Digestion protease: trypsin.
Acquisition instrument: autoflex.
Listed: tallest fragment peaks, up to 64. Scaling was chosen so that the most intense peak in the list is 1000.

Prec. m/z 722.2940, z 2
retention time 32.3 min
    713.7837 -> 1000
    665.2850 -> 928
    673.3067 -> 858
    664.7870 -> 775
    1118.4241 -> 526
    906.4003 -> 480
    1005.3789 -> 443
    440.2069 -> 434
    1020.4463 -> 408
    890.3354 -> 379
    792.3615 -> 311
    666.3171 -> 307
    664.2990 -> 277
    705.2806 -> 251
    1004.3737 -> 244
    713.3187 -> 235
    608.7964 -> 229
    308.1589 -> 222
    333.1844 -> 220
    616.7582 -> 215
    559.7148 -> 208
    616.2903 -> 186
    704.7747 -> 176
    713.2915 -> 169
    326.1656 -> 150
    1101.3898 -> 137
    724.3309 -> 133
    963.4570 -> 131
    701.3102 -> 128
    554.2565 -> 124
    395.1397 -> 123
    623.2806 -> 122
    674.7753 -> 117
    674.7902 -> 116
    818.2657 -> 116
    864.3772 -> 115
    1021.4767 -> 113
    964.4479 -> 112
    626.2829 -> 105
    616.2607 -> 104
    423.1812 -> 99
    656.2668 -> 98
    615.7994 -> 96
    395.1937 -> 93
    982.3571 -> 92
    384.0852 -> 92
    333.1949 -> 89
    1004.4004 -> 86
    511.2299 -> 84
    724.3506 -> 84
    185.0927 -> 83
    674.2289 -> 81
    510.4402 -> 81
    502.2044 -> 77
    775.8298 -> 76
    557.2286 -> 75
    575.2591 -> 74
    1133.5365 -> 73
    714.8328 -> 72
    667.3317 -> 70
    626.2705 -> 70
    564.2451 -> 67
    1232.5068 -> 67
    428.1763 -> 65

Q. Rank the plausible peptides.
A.
1. DPLNNS(ph)GGFESAR, 98%

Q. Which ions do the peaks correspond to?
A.
a2	185.0927
b3-H2O	308.1589
b3	326.1656
y3	333.1844
b4-NH3	423.1812
b4	440.2069
b5	554.2565
y10++	559.7148
y12-H3PO4++	615.7994
y11++	616.2607
b6-H3PO4	623.2806
y12-NH3++	656.2668
y12++	664.7870
y12++ M+1	665.2850
y6	666.3171
precursor-H3PO4++	673.3067
precursor-H2O++	713.2915
precursor-NH3++	713.7837
y8-H3PO4	792.3615
b8-NH3	818.2657
y8	890.3354
y9-H3PO4	906.4003
b9	982.3571
y9	1004.3737
y10-H3PO4	1020.4463
y10-NH3	1101.3898
y10	1118.4241
y11-H3PO4	1133.5365

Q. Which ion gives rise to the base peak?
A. For m/z 713.7837, the assignment is precursor-NH3++: the whole peptide after loss of ammonia.

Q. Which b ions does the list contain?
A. b3, b4, b5 and b9.

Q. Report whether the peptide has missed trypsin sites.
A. No site was missed.

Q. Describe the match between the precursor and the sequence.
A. The error is -6.4 ppm, given a calculated m/z of 722.2986.